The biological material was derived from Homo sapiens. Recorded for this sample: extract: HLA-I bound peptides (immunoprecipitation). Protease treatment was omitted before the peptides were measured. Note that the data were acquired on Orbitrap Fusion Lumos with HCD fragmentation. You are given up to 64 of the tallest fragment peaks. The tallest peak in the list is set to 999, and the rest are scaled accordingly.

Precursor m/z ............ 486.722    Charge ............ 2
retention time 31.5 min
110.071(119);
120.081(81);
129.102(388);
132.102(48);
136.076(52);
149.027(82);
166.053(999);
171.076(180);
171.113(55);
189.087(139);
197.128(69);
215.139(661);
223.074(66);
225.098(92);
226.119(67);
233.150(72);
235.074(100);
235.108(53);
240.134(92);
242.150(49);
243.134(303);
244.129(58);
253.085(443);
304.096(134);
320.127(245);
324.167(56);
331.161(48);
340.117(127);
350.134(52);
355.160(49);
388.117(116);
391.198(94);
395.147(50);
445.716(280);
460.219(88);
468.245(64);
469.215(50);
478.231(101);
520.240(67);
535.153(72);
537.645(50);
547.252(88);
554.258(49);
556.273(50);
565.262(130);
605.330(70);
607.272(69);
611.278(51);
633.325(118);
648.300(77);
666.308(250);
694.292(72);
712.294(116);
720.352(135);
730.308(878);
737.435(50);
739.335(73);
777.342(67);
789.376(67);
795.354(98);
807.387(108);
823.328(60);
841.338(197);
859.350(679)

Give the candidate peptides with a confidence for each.
LEKDFSSM(ox) (very high, 99%)

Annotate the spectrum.
120.081 is imm(F), 166.053 is y1+, 189.087 is y2-CH4SO+, 215.139 is a2+, 235.074 is y2-H2O+, 235.108 is int(FS), 243.134 is b2+, 244.129 is int(KD), 253.085 is y2+, 340.117 is y3+, 350.134 is int(DFS), 391.198 is int(KDF), 468.245 is b4-H2O+, 478.231 is int(KDFS), 520.240 is int(EKDF), 605.330 is a5+, 633.325 is b5+, 666.308 is y6-CH4SO+, 712.294 is y6-H2O+, 720.352 is b6+, 730.308 is y6+, 789.376 is b7-H2O+, 795.354 is y7-CH4SO+, 807.387 is b7+, 841.338 is y7-H2O+, 859.350 is y7+